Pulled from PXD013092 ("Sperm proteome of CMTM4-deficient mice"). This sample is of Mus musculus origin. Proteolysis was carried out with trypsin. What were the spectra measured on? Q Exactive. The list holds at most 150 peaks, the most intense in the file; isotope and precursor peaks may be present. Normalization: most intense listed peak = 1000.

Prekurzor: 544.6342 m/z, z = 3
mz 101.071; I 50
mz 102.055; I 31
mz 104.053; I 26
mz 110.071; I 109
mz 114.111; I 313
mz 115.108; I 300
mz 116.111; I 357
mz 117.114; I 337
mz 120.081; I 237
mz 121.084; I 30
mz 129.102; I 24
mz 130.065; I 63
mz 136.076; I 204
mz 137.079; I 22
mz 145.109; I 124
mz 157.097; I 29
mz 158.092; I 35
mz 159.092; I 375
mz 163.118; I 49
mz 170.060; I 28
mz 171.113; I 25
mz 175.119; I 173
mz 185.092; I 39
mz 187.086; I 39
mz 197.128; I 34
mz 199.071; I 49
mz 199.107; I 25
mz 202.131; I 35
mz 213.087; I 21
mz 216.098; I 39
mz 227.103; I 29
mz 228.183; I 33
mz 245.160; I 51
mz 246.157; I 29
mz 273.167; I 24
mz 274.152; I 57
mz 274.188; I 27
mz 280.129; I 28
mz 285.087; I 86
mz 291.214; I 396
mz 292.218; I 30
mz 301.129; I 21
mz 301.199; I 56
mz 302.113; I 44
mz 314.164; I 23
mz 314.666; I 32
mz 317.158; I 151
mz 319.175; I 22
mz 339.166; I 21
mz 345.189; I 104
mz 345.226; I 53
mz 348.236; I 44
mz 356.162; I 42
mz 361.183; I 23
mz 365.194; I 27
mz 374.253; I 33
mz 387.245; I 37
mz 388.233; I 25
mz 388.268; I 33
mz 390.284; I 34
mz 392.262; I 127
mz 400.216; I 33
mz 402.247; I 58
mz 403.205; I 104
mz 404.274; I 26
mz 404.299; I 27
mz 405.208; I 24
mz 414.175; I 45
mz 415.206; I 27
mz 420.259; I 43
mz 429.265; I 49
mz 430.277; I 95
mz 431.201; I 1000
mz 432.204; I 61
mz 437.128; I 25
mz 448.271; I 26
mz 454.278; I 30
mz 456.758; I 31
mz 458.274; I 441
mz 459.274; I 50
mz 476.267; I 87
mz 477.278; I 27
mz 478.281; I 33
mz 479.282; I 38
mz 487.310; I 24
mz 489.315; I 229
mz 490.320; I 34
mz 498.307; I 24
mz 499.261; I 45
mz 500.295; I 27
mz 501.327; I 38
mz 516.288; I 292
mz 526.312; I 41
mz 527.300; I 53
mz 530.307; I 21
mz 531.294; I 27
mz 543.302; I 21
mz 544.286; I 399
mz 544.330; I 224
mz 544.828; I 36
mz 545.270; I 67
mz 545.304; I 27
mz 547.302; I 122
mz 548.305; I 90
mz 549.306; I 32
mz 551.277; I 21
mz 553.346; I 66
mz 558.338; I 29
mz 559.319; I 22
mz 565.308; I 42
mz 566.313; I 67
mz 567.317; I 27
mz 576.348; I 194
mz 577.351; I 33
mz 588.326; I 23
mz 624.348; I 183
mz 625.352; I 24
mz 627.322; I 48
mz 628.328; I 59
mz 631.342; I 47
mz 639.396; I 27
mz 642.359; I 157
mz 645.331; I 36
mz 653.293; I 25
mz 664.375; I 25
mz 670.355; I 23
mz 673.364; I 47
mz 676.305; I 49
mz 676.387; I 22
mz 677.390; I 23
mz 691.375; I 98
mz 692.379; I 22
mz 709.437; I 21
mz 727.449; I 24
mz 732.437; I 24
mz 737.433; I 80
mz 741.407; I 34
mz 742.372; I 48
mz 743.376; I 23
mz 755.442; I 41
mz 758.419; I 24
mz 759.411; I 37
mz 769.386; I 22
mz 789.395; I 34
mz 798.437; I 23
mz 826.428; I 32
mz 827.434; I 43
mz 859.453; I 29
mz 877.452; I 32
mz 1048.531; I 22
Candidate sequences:
* [+144.1021]-EALPSIWDSPTK[+144.1021] (confidence 0.99)
Elemental formula: C69[13C]6H118N16[15N]2O22
Precursor error: -0.1 ppm
Matched intensity: 40%
Bonds covered: 10 of 11
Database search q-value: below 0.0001
Species: Mus musculus
Precursor neutral mass: 1630.881 Da
Residues the ladder does not order: P4-S5
Peaks accounted for:
b(3): 458.274
y(1): 291.214
imm W: 159.092
reporter: 116.111
reporter: 117.114
reporter: 114.111
reporter: 115.108
y(3): 489.315
y(4): 576.348
b(5)-H2O: 624.348
b(5): 642.359
y(2): 392.262
tag ion: 145.109
b(2): 345.189
y(5): 691.375
a(3): 430.277
b(6)-H2O: 737.433
b(1): 274.152
y(3)^2+: 245.160
b(3) isotope: 459.274
y(5)-H2O: 673.364
b(6): 755.442
y(3) isotope: 490.320
y(2)-H2O: 374.253
y(4) isotope: 577.351
y(6): 877.452
imm E: 102.055
y(1) isotope: 292.218
a(1): 246.157
y(4)-H2O: 558.338
y(1)-NH3: 274.188
b(5)-H2O isotope: 625.352
a(6): 727.449
y(4)-NH3: 559.319
y(5) isotope: 692.379